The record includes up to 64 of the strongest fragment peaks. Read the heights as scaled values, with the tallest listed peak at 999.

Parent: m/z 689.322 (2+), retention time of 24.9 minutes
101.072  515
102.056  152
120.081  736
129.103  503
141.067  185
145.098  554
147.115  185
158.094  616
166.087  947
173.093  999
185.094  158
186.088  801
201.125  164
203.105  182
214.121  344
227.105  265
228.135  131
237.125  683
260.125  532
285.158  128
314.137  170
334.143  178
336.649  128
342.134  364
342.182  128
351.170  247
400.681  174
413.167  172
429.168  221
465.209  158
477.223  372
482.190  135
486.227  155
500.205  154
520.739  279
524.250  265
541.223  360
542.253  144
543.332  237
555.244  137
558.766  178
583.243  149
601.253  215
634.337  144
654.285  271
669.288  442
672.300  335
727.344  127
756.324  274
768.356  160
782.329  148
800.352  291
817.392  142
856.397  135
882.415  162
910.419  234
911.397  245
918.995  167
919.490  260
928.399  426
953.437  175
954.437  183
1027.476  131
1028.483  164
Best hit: TASPEDAQQVNAF
Match probability: 0.99
PTMs: none; Calculated monoisotopic mass: 1376.6208 Da; Backbone bonds with an ion: 10 of 12; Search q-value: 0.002; From protein: Triosephosphate isomerase (tpiA, A0A1M6C4Q7); Measured neutral mass: 1376.629 Da
Assignments: imm(Q) at 101.072; imm(E) at 102.056; imm(F) at 120.081; a2 at 145.098; y1 at 166.087; b2 at 173.093; y2 at 237.125; b3 at 260.125; VNA internal at 285.158; SPE internal at 314.137; y3-NH3 at 334.143; PED internal at 342.134; QVN internal at 342.182; y3 at 351.170; PEDA internal at 413.167; b5 at 486.227; b6-H2O at 583.243; b6 at 601.253; b7-H2O at 654.285; PEDAQQ internal at 669.288; b7 at 672.300; b8-H2O at 782.329; b8 at 800.352; b9 at 928.399; b10 at 1027.476; b10 M+1 at 1028.483

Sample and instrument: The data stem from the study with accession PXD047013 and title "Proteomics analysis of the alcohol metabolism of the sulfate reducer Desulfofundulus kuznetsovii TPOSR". The biological material was derived from Desulfofundulus sp. TPOSR. Sample details: strain: TPOSR (DSM 110707); genome: GCF_011393055.1; material: cells; treatment: methanol (20 mM) as electron donor; time: mid-exponential phase. Digestion was done with trypsin. Note that the data were acquired on Orbitrap Exploris 480 with HCD fragmentation.